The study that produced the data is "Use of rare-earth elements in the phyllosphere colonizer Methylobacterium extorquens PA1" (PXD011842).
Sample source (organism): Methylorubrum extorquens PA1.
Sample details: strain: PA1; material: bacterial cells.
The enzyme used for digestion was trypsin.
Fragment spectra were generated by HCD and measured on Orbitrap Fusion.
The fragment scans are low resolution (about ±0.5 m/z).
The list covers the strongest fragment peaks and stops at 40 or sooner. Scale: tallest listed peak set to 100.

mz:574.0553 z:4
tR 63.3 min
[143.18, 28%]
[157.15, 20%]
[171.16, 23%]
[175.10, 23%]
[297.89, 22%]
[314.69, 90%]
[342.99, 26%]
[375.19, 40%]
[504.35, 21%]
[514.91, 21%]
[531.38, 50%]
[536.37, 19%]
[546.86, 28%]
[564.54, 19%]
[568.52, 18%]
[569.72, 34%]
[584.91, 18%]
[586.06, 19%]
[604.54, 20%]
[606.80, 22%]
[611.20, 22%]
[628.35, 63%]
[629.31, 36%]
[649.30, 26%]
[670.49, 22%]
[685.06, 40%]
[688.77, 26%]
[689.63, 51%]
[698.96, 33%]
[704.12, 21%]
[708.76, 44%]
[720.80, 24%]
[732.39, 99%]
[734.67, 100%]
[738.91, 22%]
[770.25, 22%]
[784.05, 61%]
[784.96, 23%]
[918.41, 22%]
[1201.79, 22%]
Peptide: VAEDRGDVVFLHEVVPGVAER [90%]
Modifications: none
Calculated mass: 2292.1862 Da
Matched intensity: 54%
Bond coverage: 8 of 20
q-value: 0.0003
From protein: DNA mismatch repair protein MutS (mutS, A0AAX3WD35)
Protein's organism: Methylorubrum extorquens
Assigned peaks:
- 143.18: a2
- 157.15: y1-H2O
- 171.16: b2
- 175.10: y1
- 314.69: b6^2 or y6^2
- 375.19: y3
- 531.38: y5
- 546.86: y10^2
- 569.72: prec-H2O^4
- 628.35: y6 or b6
- 708.76: y19^3
- 732.39: y20^3
- 734.67: b13^2
- 784.05: b14^2
- 1201.79: b11